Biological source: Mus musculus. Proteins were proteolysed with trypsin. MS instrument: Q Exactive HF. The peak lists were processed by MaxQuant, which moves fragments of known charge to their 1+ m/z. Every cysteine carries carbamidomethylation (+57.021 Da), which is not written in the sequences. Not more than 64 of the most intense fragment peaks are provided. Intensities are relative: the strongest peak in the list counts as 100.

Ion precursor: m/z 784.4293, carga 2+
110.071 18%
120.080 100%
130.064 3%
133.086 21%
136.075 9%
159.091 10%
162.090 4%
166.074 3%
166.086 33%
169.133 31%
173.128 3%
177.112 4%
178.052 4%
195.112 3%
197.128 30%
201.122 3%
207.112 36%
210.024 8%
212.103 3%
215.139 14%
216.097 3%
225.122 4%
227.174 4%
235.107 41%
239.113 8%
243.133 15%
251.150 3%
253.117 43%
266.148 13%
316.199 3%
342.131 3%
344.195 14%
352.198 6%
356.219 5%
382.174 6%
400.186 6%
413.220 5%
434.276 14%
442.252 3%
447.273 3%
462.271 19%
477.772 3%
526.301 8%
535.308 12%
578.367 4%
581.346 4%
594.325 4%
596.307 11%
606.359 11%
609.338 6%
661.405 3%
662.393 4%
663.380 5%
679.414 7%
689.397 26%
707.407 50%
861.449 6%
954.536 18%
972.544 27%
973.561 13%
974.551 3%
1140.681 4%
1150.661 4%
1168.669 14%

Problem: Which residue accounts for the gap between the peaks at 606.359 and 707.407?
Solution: A residue mass of 101.048, that of threonine (T), matches the observed gap of 101.048.

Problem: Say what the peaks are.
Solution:
166.086: y1
253.117: y2
400.186: y3
596.307: y5
861.449: y8
243.133: b2
356.219: b3
606.359: b5
707.407: b6
972.544: b9
535.308: b10++
1168.669: b11
235.107: y2-H2O
382.174: y3-H2O
225.122: b2-H2O
689.397: b6-H2O
442.252: b8-H2O++
954.536: b9-H2O
477.772: b9-H2O++
526.301: b10-H2O++
1150.661: b11-H2O
215.139: a2
578.367: a5
679.414: a6
1140.681: a11
169.133: internal-PV-CO
195.112: internal-PP
197.128: internal-PV
227.174: internal-LI
239.113: internal-HT
251.150: internal-LH
266.148: internal-PPA
344.195: internal-PVF
352.198: internal-LHT
462.271: internal-PPAPV
609.338: internal-PPAPVF
110.071: H immonium
120.080: F immonium

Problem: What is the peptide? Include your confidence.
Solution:
- ELILHTPPAPVFSF | firm

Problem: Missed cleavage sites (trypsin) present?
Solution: No missed sites.

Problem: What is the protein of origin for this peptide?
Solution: E3 ubiquitin-protein ligase Trim36 (Trim36, Q80WG7), residues 503 to 516.